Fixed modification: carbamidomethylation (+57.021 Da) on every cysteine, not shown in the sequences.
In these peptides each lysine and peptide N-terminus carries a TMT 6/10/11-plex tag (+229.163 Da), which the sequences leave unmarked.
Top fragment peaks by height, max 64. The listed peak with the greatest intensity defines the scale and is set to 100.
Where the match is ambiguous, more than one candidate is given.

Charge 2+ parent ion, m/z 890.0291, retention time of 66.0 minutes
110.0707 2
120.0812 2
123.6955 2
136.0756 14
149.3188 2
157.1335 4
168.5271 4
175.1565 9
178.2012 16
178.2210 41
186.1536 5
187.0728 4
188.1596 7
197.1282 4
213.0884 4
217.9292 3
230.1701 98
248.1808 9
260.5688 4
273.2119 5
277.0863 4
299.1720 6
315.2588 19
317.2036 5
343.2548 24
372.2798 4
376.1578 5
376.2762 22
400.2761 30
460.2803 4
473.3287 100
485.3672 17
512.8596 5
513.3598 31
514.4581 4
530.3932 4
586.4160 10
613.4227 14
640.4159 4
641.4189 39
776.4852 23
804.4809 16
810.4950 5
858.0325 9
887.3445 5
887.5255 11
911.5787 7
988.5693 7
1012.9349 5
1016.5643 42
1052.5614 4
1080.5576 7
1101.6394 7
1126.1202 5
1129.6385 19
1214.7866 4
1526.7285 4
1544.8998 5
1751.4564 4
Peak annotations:
imm. Y	136.08
tag ion	230.17
internal-M(+15.99)E	277.09
internal-GLQ	299.17
a1	315.26
b1	343.25
a2	372.28
y1	376.28
b2	400.28
y2	473.33
a3	485.37
b3	513.36
y3	586.42
a4	613.42
b4	641.42
a5	776.49
b5	804.48
precursor-CH4SO^2	858.03
b6-CH4SO	887.53
y6-CH4SO	911.58
b7-CH4SO	1016.56
a7	1052.56
b7	1080.56
Rank 1: LGLQYM(+15.99)ELIPK, confident, 99%
Mods: oxidation on M6; Monoisotopic mass: 1778.0418 Da; Mass error: +1.1 ppm; Explained intensity: 71%; Cleavages seen: 9 of 10; From protein: LIM and cysteine-rich domains protein 1 (Lmcd1, Q8VEE1); Observed mass: 1778.044 Da; Order not shown by the fragments: M6-E7

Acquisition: The material is from Mus musculus. Whole muscle lysed, acto-myosin removed by precipitation, trypsin digest, isobaric TMT labelling, pooled and fractionated by high pH reverse phase; nano UPLC C18 on Orbitrap with HCD and EThcD fragmentation. Sample conditions: run type: fraction series; material: soleus muscle. Enzyme used for proteolysis: trypsin. MS instrument: LTQ Orbitrap Elite | fragmentation: HCD.